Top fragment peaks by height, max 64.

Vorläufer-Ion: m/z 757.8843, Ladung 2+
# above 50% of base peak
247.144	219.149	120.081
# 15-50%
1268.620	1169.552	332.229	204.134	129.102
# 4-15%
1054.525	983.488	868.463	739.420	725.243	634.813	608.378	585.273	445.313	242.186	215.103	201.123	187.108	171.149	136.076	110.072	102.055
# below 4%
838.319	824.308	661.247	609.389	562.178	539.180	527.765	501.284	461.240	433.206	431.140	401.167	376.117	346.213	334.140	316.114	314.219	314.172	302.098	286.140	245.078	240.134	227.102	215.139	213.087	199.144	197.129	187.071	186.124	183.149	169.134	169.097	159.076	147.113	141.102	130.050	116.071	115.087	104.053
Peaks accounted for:
Imm-E: 102.055
Imm-M: 104.053
Imm-F: 120.081
y1-18: 129.102
Imm-Y: 136.076
y1: 147.113
internal DA-28: 159.076
internal VV-28: 171.149
y2-18: 186.124
internal DA: 187.071
y2-17: 187.108
internal VV: 199.144
y2: 204.134
internal VD: 215.103
a2: 219.149
internal LK: 242.186
internal DE: 245.078
b2: 247.144
internal VDA: 286.140
internal DAD: 302.098
internal VVD: 314.172
y3-18: 314.219
internal ADE: 316.114
y3: 332.229
b3: 346.213
internal DEM: 376.117
internal VDAD: 401.167
internal DADE: 431.140
y4: 445.313
b4: 461.240
y9^2+: 527.765
internal DEMY: 539.180
y5: 608.378
y11^2+: 634.813
y6: 739.420
y7: 868.463
y8: 983.488
y9: 1054.525
y10: 1169.552
y11: 1268.620
Putative peptide: FVVDADEMYLKGK [confident]
Elemental formula: C69H107N15O21S
Monoisotopic mass: 1513.7487 Da
Intensity explained: 86%
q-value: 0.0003
Measured neutral mass: 1513.754 Da

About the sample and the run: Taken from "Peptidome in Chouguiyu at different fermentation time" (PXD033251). The material is from Siniperca chuatsi. Enzyme: none (no digestion step). Run on Q Exactive HF, fragmented with HCD.